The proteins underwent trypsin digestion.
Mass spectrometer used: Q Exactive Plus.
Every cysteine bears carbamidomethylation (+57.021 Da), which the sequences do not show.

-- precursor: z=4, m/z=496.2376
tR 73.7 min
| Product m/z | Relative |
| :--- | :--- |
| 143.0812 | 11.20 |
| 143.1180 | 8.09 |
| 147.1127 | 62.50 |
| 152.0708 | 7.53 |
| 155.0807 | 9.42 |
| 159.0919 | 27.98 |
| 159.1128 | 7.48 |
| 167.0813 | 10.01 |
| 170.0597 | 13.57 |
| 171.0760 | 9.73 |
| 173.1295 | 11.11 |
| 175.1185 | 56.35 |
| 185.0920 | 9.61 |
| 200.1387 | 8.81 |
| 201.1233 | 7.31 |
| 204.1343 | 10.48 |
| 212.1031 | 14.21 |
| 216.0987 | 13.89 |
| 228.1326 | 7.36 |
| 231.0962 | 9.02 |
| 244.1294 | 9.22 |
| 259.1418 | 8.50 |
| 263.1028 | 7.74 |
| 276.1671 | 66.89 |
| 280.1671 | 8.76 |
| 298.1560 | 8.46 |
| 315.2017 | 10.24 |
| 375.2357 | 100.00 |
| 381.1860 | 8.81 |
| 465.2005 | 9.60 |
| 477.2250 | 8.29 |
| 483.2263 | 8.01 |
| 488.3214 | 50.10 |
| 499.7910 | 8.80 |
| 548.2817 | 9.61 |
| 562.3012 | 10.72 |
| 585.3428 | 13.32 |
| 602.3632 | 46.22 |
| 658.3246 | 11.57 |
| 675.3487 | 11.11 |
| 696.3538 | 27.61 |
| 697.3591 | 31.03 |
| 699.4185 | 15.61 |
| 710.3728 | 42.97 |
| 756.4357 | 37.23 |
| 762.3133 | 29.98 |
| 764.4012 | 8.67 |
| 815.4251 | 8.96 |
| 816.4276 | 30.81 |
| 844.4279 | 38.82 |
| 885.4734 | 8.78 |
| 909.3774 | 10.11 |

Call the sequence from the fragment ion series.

Since the precursor at m/z 496.2376 has charge 4+, its neutral mass is 1980.921 Da.

y ladder from the C-terminus, baseline water + proton = 19.018:
y1 175.1185: +156.1007 = R
y2 276.1671: +101.0486 = T
y3 375.2357: +99.0686 = V
y4 488.3214: +113.0857 = L/I
y5 602.3632: +114.0418 = N
y6 699.4185: +97.0553 = P
y7 756.4357: +57.0172 = G
y8 885.4734: +129.0377 = E
Mass difference, last y ion to MH+: 1096.46 = a gap (residues unknown)

b-ion ladder, read starting at the N-terminus, from a single proton (1.007):
b2 143.0812: +142.0739 = a gap consistent with A + A
b(n) 762.3133: +619.2321 = a gap (residues unknown)
b(n) 909.3774: +147.0641 = F

Across the two ladders, b 909.3774 to the complement of y 885.4734: 188.09 = a gap (could be S + T, in either order)

Result: <gap 142.0739><gap 619.2321>F<gap 188.09>EGPNLVTR, incomplete where a mass is shown. Mass does not tell L from I, so L stands for either.

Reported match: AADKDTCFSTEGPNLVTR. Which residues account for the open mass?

The gap of 142.0739 is AA, calculated 142.074.
The gap of 619.2321 is DKDTC[+57.0215], calculated 619.227.
The gap of 188.09 is ST, calculated 188.080.
The whole peptide comes to 1980.921 Da, against 1980.921 measured.

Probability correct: 99%
Fragment annotation:
143.0812,b(2)
155.0807,int(GP)
173.1295,int(VT-28)
175.1185,y(1)
185.0920,b(4)-17(2+)
200.1387,int(NL-28)
201.1233,int(VT)
212.1031,int(PN)
228.1326,int(NL)
231.0962,int(TE)
244.1294,int(DK)
259.1418,y(2)-17
276.1671,y(2)
375.2357,y(3)
465.2005,int(FSTE)
483.2263,b(5)-18
488.3214,y(4)
585.3428,y(5)-17
602.3632,y(5)
699.4185,y(6)
756.4357,y(7)
762.3133,b(7)
885.4734,y(8)
909.3774,b(8)